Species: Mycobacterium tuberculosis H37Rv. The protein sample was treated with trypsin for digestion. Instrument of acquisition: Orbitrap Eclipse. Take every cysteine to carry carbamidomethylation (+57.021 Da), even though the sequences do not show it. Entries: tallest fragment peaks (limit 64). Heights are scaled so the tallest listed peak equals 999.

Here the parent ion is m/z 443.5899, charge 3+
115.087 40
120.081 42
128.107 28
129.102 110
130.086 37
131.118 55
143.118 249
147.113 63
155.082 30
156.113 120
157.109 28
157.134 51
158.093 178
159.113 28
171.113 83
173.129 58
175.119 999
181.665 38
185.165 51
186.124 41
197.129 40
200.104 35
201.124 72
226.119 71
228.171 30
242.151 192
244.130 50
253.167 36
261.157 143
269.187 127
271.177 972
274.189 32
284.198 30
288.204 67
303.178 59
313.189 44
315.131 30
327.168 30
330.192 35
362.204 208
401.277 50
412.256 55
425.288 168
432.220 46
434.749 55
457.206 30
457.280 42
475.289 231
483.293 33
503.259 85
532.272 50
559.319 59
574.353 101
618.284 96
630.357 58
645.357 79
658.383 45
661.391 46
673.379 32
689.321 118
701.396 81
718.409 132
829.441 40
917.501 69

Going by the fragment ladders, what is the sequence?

With a charge of 3+, the precursor at m/z 443.5899 amounts to 1327.748 Da as a neutral molecule.

y series (read from the C-terminus; start 19.018, water plus a proton):
y1 147.113: +128.095 = K
y2 261.157: +114.044 = N
y3 362.204: +101.047 = T
y4 475.289: +113.085 = L/I
y5 574.353: +99.064 = V
y6 661.391: +87.038 = S
y7 718.409: +57.018 = G
y9 917.501: +199.092 = a gap that fits A + Q (order open)
Last y ion to whole peptide (MH+): 411.25 = residues not identified by this step

b ladder, starting at 1.007 for a proton, read from the N-terminus:
b2 171.113: +170.106 = a gap that fits A + V, or G + L/I (order open)
b3 284.198: +113.085 = L/I
b4 412.256: +128.058 = Q
b5 483.293: +71.037 = A

Joining the ladders at b 483.293 and y 718.409: 128.06 = Q

Sequence with mass gaps: (170.106 Da)LQAQGSVLTNK. Leu and Ile weigh the same, so both are written L.

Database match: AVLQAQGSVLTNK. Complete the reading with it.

Gap 170.106 -> AV (170.106)
The whole peptide comes to 1327.746 Da, against 1327.748 measured.

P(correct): 99%
Annotated peaks: 147.113: y1 | 261.157: y2 | 362.204: y3 | 475.289: y4 | 574.353: y5 | 661.391: y6 | 718.409: y7 | 917.501: y9 | 171.113: b2 | 284.198: b3 | 412.256: b4 | 483.293: b5 | 129.102: y1-H2O | 130.086: y1-NH3 | 244.130: y2-NH3 | 457.280: y4-H2O | 829.441: y8-NH3 | 143.118: a2 | 313.189: internal LQA
Probable co-eluting peptide: NVQDAIADAEQR (3+, m/z 443.89): 175.119: y1 | 303.178: y2 | 432.220: y3 | 457.206: b4 | 503.259: y4 | 618.284: y5 | 689.321: y6